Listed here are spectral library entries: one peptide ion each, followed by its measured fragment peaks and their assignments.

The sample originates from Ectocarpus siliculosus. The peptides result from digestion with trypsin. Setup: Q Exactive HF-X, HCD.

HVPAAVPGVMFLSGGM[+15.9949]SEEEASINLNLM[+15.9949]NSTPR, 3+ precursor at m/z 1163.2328
240.134 10 int PAA
272.171 39 y2
311.207 10
339.202 21 int VPAA
373.218 15 y3
405.226 4 b4
460.252 10 y4
476.261 19 b5
532.261 4 int PGVMF
547.335 9 a6
574.294 17 y5
575.329 100 b6
645.342 4 int PGVMFL
657.334 5 y6-CH4SO
721.327 20 y6
729.404 5 b8
770.416 4 y7-CH4SO
828.472 22 b9
834.415 17 y7
884.458 12 y8-CH4SO
948.455 45 y8
959.513 20 b10
993.449 4
997.544 6 y9-CH4SO
1061.540 21 y9
1106.577 19 b11
1111.585 24 y10-CH4SO
1141.577 5
1154.511 5
1158.561 9 y10-NH3
1175.582 69 y10
1186.550 5
1209.527 7
1219.664 28 b12
1224.674 7 y11-CH4SO
1288.666 21 y11
1290.652 5
1306.703 12 b13
1311.702 11 y12-CH4SO
1338.566 7
1358.675 6 y12-NH3
1363.705 5
1375.698 32 y12
1382.739 7 y13-CH4SO
1420.740 5 b15
1425.187 4
1446.734 18 y13
1448.701 9
1449.163 4
1457.177 5 y27^2+
1457.679 10 b28^2+
1467.607 11
1511.782 4 y14-CH4SO
1538.653 7
1567.768 7 b16
1575.780 11 y14
1577.741 4 y30^2+
1607.671 6
1625.710 4
1626.758 5
1704.822 9 y15
1705.804 6
1783.864 5 b18
1920.908 5 y17
Confidence in the match: 99%